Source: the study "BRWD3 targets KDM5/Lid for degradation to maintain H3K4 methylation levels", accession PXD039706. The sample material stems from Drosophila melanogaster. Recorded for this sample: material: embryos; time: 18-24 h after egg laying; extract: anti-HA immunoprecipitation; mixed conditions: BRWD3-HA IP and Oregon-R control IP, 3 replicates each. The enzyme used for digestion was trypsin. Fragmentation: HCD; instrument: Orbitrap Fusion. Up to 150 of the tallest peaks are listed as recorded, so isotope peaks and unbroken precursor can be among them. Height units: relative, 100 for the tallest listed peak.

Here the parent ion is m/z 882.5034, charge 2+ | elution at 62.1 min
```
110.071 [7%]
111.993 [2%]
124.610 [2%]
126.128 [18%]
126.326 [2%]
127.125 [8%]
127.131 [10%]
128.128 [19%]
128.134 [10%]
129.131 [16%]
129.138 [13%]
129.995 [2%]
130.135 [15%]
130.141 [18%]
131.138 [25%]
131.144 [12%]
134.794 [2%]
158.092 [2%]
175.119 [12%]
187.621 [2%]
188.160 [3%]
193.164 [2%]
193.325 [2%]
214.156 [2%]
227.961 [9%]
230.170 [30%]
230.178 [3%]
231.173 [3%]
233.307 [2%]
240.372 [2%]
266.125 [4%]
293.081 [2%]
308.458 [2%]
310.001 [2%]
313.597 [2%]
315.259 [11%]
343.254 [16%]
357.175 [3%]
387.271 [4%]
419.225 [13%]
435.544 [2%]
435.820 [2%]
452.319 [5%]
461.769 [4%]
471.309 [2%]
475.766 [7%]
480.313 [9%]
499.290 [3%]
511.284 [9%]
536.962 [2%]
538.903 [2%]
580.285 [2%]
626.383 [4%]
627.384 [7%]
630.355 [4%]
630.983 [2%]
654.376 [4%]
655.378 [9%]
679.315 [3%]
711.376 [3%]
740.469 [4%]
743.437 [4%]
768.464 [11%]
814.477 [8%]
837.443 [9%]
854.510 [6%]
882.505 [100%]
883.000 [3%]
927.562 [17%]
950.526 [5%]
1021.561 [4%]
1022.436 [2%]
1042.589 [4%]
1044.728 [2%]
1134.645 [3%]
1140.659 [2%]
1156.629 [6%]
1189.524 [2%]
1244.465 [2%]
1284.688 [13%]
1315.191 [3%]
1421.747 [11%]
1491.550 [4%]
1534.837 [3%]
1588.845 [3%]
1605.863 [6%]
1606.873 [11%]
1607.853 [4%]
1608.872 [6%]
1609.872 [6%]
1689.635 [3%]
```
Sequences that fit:
1) [TMT6plex]-LHQNDIAINELVR, confident, 99%
Chemical formula: C74[13C]4H131N22[15N]O23 | Monoisotopic mass: 1762.9893 Da | Share of listed intensity explained: 72% | Bond coverage: 10 of 12 | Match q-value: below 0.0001 | From protein: 26S proteasome non-ATPase regulatory subunit 7 (Rpn8, P26270) | Taxon: Drosophila melanogaster | Neutral mass: 1762.992 Da | Residues whose order the peaks leave open: N9-E10, L11-V12
Assigned peaks:
882.505	p 2+
230.170	intact tag
131.138	reporter ion
128.128	reporter ion
130.141	reporter ion
126.128	reporter ion
927.562	y8
129.131	reporter ion
343.254	b1
130.135	reporter ion
1284.688	y11
129.138	reporter ion
175.119	y1
131.144	reporter ion
1421.747	y12
315.259	a1
128.134	reporter ion
127.131	reporter ion
837.443	b5
480.313	b2
511.284	b7 2+
127.125	reporter ion
814.477	y7
110.071	imm(H)
475.766	b6 2+
1156.629	y10
452.319	a2
950.526	b6
266.125	HQ internal
387.271	y3
1042.589	y9
1021.561	b7
743.437	y6
630.355	y5
499.290	y4-NH3
1134.645	b8
711.376	y12 2+
883.000	p 2+ 13C
231.173	intact tag 13C
357.175	INE internal
158.092	y1-NH3